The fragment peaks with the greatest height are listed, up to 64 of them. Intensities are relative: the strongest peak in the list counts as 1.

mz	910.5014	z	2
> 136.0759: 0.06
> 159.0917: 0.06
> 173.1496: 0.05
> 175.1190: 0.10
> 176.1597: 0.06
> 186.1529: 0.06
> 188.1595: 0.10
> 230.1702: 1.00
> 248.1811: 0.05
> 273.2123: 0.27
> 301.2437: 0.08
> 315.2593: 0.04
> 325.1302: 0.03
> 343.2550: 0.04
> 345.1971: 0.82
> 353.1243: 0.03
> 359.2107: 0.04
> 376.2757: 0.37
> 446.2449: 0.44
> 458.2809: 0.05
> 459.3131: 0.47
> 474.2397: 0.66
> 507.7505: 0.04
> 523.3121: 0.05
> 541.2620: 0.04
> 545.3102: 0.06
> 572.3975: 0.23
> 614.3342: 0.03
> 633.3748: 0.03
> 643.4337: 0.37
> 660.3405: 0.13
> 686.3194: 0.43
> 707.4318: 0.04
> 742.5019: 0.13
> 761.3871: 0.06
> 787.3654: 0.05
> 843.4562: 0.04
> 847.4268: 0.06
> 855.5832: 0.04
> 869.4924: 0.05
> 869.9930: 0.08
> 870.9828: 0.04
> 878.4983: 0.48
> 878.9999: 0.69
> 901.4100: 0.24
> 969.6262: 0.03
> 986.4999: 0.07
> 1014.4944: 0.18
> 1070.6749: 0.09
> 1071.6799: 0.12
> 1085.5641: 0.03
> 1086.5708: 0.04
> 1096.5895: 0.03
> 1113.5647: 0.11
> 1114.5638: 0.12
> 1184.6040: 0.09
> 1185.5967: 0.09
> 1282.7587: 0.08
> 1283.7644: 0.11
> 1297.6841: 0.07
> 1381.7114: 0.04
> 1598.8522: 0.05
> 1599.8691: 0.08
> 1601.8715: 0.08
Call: [TMT6plex]-DEPDTNLVALM[Oxidation]K[TMT6plex] 99%
Theoretical neutral mass: 1818.9803 Da | Precursor mass error: +4.4 ppm | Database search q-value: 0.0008 | Organism: Mus musculus | Order taken from the database: P3-D4
Peak assignments: whole tag 230.1702 | b1 345.1971 | precursor-CH4SO++ isotope 878.9999 | b2 474.2397 | precursor-CH4SO++ 878.4983 | y2-CH4SO 459.3131 | a2 446.2449 | b4 686.3194 | y1 376.2757 | y4-CH4SO 643.4337 | b6 901.4100 | y3-CH4SO 572.3975 | b7 1014.4944 | y5-CH4SO 742.5019 | b8 isotope 1114.5638 | y8-CH4SO isotope 1071.6799 | b8 1113.5647 | y10-CH4SO isotope 1283.7644 | y8-CH4SO 1070.6749 | b9 1184.6040 | y10-CH4SO 1282.7587 | a7 986.4999 | b10 1297.6841 | b5 787.3654 | y2 523.3121 | y6-CH4SO 855.5832 | internal PDTNL 541.2620 | a8 isotope 1086.5708 | y4 707.4318 | y7-CH4SO 969.6262 | a8 1085.5641

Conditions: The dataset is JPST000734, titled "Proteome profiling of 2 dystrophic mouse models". The specimen is from Mus musculus. Sample details: strain: C57BL/6 background; material: tibialis anterior muscle; health: mixed: healthy and Duchenne muscular dystrophy models; time: 80 weeks of age; multiplexed genotypes: wild type, mdx, mdx52 (3 mice each); fraction: IEF fraction 15. The protease used was trypsin. Instrument: Q Exactive, HCD.